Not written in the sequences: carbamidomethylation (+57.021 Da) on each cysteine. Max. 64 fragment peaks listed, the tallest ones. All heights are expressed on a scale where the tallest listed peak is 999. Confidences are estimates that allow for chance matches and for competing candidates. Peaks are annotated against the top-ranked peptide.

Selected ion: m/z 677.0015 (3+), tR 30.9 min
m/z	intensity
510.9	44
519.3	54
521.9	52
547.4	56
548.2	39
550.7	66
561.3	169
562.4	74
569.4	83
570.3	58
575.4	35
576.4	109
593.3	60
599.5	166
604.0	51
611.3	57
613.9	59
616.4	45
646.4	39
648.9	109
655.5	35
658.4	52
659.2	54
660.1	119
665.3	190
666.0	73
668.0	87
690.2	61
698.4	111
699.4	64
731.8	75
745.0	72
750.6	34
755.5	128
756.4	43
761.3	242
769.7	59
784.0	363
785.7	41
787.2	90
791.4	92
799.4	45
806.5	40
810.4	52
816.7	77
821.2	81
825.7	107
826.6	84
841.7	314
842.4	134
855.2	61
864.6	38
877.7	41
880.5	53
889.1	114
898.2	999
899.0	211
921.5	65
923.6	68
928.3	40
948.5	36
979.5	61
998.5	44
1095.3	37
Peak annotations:
561.3 → y14+++
599.5 → y9++
698.4 → y11++
755.5 → y12++
784.0 → y13++
841.7 → y14++
889.1 → y15-H2O++
898.2 → y15++
Match: SFLDGNPTFAHQYFEKK
Confidence: 0.99
Lower-ranked matches: none in contention
Modifications: none
Calculated mass: 2027.9741 Da
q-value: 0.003
Protein: Phosphodiesterase (Pde6b, A6KPF9)
Residues: 10-26

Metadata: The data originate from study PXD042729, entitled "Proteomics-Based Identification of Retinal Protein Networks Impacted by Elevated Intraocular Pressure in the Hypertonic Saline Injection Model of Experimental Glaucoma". Sample species: Rattus norvegicus. Experimental condition: strain: Brown Norway; material: retina. enzyme=trypsin. The mass spectrometer used for acquisition was LTQ Orbitrap Velos. MS2 resolution: low (0.5 m/z tolerance).